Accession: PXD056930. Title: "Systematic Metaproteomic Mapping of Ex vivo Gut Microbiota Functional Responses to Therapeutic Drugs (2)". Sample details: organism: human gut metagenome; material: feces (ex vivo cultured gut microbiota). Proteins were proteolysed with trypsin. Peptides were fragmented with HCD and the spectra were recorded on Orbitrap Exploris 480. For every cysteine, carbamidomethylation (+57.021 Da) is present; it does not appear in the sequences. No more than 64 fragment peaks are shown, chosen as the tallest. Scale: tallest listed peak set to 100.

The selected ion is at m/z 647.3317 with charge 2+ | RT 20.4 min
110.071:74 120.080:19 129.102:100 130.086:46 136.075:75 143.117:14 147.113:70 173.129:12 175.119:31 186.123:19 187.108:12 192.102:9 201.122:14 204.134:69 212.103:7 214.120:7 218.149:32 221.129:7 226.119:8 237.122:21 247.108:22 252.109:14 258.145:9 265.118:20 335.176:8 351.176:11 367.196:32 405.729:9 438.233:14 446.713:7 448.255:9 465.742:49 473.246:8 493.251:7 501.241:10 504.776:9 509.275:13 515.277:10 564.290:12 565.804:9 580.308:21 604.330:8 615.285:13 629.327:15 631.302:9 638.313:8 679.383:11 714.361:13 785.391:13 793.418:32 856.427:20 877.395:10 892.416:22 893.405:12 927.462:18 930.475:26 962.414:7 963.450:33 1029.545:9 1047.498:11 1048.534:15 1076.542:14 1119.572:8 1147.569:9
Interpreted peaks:
ion	m/z
y1 +K	147.11
y2 +G	204.13
y3 +Y	367.20
y4 +A	438.23
y5 +A	509.28
y6 +A	580.31
y7 +V	679.38
y8 +N	793.42
y9 +H	930.48
y9^2+	465.74
y10 +V	1029.55
y10^2+	515.28
y11^2+ +T	565.80
b2 +YT	265.12
b4 +VH	501.24
b5 +N	615.29
b6 +V	714.36
b7 +A	785.39
b8 +A	856.43
b9 +A	927.46
y1-H2O	129.10
y1-NH3	130.09
y2-H2O	186.12
y2-NH3	187.11
b2-H2O	247.11
a2	237.12
a4	473.25
internal-TV-CO	173.13
internal-TV	201.12
internal-NV	214.12
internal-HN	252.11
internal-VHN	351.18
immonium H	110.07
immonium Y	136.08
First choice: YTVHNVAAAYGK (confidence 99%)
Molecular formula: C59H88N16O17; Calculated monoisotopic mass: 1292.6513 Da; Precursor mass error: -1.9 ppm; Bond coverage: 11 of 11; Neutral mass: 1292.649 Da; Residues the ladder does not order: none